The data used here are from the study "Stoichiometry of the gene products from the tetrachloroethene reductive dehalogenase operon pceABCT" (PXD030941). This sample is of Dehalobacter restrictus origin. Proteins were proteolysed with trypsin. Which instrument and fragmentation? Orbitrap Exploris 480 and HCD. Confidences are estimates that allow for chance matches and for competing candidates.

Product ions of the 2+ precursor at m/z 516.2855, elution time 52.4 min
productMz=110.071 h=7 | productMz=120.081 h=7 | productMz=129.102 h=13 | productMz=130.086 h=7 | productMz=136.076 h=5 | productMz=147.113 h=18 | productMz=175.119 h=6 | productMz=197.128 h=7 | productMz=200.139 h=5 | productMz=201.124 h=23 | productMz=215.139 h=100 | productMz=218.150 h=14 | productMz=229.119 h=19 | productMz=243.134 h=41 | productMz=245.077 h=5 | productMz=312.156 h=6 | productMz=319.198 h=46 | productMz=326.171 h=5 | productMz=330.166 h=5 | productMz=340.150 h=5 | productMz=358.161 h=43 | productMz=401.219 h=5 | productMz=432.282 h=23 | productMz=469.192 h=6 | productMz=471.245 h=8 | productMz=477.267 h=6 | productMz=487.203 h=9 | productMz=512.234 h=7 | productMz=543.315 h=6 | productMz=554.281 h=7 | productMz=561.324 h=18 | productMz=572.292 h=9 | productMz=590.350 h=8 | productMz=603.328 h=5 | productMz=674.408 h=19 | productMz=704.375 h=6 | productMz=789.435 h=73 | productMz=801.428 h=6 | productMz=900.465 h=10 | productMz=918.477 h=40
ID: LEDLEITAK - confident, 99%
Modifications: none
Calculated monoisotopic mass: 1030.5546 Da
Share of listed intensity explained: 84%
Cleavages seen: 8 of 8
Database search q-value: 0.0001
Protein: 3-isopropylmalate dehydratase large subunit (leuC, A0A857DJJ4)
Location: 306-314
Protein's organism: Dehalobacter restrictus
Neutral mass: 1030.556 Da
Matched peaks: 129.10: y1-H2O, 130.09: y1-NH3, 147.11: y1, 200.14: y2-H2O, 201.12: y2-NH3, 215.14: a2, 218.15: y2, 229.12: int DL, 243.13: b2, 245.08: int ED, 319.20: y3, 330.17: a3, 340.15: b3-H2O, 358.16: b3, 432.28: y4, 471.25: b4, 487.20: int EDLE, 543.32: y5-H2O, 561.32: y5, 674.41: y6, 789.44: y7, 900.47: y8-H2O, 918.48: y8